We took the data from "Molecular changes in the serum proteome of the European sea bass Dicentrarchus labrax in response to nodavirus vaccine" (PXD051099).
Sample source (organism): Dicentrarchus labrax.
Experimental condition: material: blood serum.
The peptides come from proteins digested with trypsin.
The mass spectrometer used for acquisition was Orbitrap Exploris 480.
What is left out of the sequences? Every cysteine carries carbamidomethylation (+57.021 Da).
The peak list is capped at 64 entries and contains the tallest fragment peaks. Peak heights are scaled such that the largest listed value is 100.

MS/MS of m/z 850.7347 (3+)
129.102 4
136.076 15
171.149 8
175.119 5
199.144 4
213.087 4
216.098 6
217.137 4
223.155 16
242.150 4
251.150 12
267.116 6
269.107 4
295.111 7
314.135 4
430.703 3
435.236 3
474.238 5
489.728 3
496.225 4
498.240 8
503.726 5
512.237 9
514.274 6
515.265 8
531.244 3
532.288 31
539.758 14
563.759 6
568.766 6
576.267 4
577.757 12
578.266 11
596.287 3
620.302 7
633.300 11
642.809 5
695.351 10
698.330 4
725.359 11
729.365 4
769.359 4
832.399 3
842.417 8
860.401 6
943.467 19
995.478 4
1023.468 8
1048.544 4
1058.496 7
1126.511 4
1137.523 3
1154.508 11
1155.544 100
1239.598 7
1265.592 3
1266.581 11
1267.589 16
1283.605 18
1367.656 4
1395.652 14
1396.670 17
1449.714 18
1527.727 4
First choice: RGGKDSQMYMIQPDTFYPPYR 99%
Formula: C114H168N30O33S2 | Precursor mass error: -0.3 ppm | Share of listed intensity explained: 67% | Bond coverage: 14 of 20 | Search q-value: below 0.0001 | Protein: Fibrinogen beta chain (fgb, A0A8C4DSN1) | Location: 250-270
Annotation:
136.076	Imm-Y
175.119	y1
213.087	int. PD
216.098	int. SQ
242.150	int. IQ
267.116	int. MY-CO
295.111	int. MY
314.135	int. PDT
430.703	b8²⁺
435.236	y3
503.726	b9-NH3²⁺
512.237	b9²⁺
514.274	b5
515.265	y4-NH3
532.288	y4
577.757	b10²⁺
633.300	y10-H2O²⁺
695.351	y5
698.330	b12²⁺
729.365	b7
842.417	y6
860.401	b8
943.467	y7
995.478	a9
1023.468	b9
1058.496	y8
1126.511	a10
1154.508	b10
1155.544	y9
1239.598	a11
1265.592	y10-H2O
1266.581	y10-NH3
1267.589	b11
1283.605	y10
1367.656	a12
1395.652	b12
1527.727	y12